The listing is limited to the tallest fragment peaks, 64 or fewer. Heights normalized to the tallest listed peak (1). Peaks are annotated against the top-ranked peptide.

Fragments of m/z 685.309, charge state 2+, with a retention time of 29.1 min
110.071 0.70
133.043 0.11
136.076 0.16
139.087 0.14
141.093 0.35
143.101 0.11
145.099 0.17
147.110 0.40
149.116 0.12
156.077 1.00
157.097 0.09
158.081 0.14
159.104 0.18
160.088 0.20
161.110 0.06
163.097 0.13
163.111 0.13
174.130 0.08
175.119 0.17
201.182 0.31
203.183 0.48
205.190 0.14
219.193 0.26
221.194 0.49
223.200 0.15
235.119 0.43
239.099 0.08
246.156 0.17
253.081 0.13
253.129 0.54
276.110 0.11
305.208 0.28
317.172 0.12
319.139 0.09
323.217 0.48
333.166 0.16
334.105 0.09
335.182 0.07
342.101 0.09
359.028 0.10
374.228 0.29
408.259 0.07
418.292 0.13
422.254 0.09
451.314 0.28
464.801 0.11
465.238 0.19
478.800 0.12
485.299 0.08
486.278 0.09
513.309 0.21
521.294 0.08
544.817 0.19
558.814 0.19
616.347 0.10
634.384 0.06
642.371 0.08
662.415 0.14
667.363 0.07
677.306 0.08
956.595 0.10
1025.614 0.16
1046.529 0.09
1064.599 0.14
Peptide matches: unknown
Measured neutral mass: 1368.603 Da

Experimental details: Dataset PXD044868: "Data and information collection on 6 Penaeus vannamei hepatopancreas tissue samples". The sample originates from Penaeus vannamei. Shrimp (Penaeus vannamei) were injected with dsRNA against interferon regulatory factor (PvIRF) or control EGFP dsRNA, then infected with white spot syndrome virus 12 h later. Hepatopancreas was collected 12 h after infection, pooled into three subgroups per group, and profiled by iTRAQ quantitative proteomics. The sample: material: hepatopancreas; treatment: white spot syndrome virus infection; time: 12 h post infection. Cleavage enzyme: trypsin. The measurements were made on Q Exactive HF.